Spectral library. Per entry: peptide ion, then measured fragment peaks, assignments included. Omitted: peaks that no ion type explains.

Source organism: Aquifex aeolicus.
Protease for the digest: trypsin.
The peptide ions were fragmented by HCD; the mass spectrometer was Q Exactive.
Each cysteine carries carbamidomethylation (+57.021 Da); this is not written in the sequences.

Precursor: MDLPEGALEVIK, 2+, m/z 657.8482
159.076 8 int. EG-CO
187.071 9 int. EG
199.108 9 int. PE-CO
211.144 4 int. LP
219.080 13 a2
227.103 11 int. PE
247.074 72 b2
260.196 6 y2
284.124 4 int. PEG
355.161 6 int. PEGA
359.263 5 y3
360.159 13 b3
468.244 5 int. PEGAL
478.276 61 y9^2
488.309 5 y4
534.816 5 y10^2
597.287 12 int. PEGALE
601.391 5 y5
672.427 4 y6
729.451 32 y7
858.494 23 y8
955.545 100 y9
1068.626 7 y10
1183.650 7 y11
P(correct): 90%

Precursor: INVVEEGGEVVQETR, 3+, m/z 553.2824
175.119 28 y1
211.107 7 b2-NH3
228.134 44 b2
244.092 16 int. EGG
276.167 31 y2
313.186 8 int. NVV
316.672 11 y5^2
327.203 35 b3
405.208 31 y3
426.272 13 b4
442.231 7 int. NVVE
516.242 16 y4-NH3
533.268 97 y4
555.313 8 b5
632.336 100 y5
684.358 7 b6
731.408 46 y6
927.446 21 b9
974.489 10 y9
1103.526 8 y10
P(correct): 99%

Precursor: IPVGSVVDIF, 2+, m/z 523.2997
166.086 84 y1
183.149 6 a2
211.144 10 b2
254.150 8 int. PVG
279.170 4 y2
310.212 8 b3
341.183 8 int. PVGS
436.256 5 b5-H2O
440.252 11 int. PVGSV
454.266 8 b5
514.297 6 precursor-H2O^2
525.339 6 a6
535.325 9 b6-H2O
539.318 12 int. PVGSVV
553.336 27 b6
652.403 10 b7
749.412 5 b8-H2O
767.429 100 b8
880.512 4 b9
P(correct): 99%

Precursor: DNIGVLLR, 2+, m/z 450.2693
158.092 2 y1-NH3
175.119 18 y1
185.164 1 int. VL-CO
199.180 5 int. LL-CO
200.139 2 int. NI-CO
202.082 12 a2
212.066 9 b2-H2O
213.050 11 b2-NH3
213.160 1 int. VL
227.175 3 int. LL
228.134 2 int. NI
230.077 57 b2
270.181 4 int. IGV
271.177 5 y2-NH3
288.203 6 y2
315.166 2 a3
326.133 2 b3-NH3
383.156 8 b4-NH3
384.260 3 y3-NH3
400.185 2 b4
401.287 22 y3
441.756 1 precursor-NH3^2
500.355 17 y4
540.347 2 y5-NH3
557.377 100 y5
670.461 27 y6
P(correct): 99%

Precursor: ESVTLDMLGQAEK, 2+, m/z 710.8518
173.128 9 int. VT-CO
183.113 5 int. VT-H2O
187.144 13 int. TL-CO
189.087 8 a2
199.071 36 b2-H2O
201.123 12 int. VT
215.139 8 int. TL
217.082 20 b2
258.145 5 y2-H2O
276.155 7 y2
288.156 6 a3
298.140 29 b3-H2O
316.150 8 b3
330.166 14 y3-NH3
347.192 18 y3
399.187 39 b4-H2O
417.198 9 b4
475.253 7 y4
512.274 8 b5-H2O
532.273 52 y5
627.296 7 b6-H2O
645.358 31 y6
776.397 36 y7
874.398 5 y8-NH3
891.423 100 y8
1004.507 52 y9
1087.539 4 y10-H2O
1105.556 71 y10
1204.621 10 y11
P(correct): 99%

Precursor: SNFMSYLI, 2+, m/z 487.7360
185.055 17 b2-NH3
202.082 100 b2
245.186 45 y2
348.139 18 int. FMS-H2O
349.151 96 b3
364.132 13 int. MSY-H2O
366.147 15 int. FMS
382.143 18 int. MSY
480.188 13 b4
549.210 21 b5-H2O
P(correct): 90%